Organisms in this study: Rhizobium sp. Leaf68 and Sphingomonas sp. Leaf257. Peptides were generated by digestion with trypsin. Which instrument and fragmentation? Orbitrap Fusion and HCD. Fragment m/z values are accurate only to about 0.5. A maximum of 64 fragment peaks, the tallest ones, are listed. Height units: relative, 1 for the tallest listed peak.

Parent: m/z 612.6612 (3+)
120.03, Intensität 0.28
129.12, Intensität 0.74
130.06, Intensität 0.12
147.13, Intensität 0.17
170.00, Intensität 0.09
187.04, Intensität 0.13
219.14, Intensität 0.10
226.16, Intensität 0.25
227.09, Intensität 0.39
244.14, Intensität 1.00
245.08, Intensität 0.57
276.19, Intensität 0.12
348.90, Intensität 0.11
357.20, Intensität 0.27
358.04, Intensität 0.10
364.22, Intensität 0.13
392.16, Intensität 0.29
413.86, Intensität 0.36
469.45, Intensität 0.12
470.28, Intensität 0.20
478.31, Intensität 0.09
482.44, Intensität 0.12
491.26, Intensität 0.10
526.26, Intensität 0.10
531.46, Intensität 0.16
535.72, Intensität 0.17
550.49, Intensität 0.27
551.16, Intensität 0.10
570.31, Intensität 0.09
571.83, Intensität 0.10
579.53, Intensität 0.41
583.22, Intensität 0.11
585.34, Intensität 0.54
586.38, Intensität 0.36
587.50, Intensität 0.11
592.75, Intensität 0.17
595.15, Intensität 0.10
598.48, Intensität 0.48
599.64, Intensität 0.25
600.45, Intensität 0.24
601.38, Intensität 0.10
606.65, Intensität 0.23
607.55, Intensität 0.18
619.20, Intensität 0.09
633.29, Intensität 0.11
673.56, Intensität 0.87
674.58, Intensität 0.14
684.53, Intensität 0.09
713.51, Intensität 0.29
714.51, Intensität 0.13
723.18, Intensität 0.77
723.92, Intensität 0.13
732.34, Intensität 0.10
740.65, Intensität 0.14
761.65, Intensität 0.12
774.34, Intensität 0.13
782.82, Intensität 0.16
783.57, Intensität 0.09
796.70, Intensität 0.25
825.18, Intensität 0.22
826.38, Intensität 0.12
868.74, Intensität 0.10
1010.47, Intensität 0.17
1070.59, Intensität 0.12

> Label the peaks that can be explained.
120.03	imm. F
129.12	y(1)-H2O+
147.13	y(1)+
226.16	y(2)-H2O+
227.09	b(3)-H2O+ or y(2)-NH3+
244.14	y(2)+
357.20	y(3)+
392.16	b(4)+
413.86	y(8)++
478.31	y(9)++
491.26	b(5)+
535.72	y(10)++
579.53	y(16)+++
585.34	y(6)+
673.56	y(12)++
713.51	y(7)+
714.51	y(7)+ isotope
723.18	y(13)++
740.65	b(14)++
825.18	y(15)++
868.74	y(16)++
1010.47	b(9)+
1070.59	y(10)+

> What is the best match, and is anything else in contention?
(carb)-GSGFVFKDEIKGGNIPK (0.85); else other (0.15)

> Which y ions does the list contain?
y1, y2, y3, y6, y7, y8, y9, y10, y12, y13, y15 and y16.

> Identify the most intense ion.
m/z: 244.14 | Ion: y(2)+ | Description: the last 2 residues (PK), charge 1+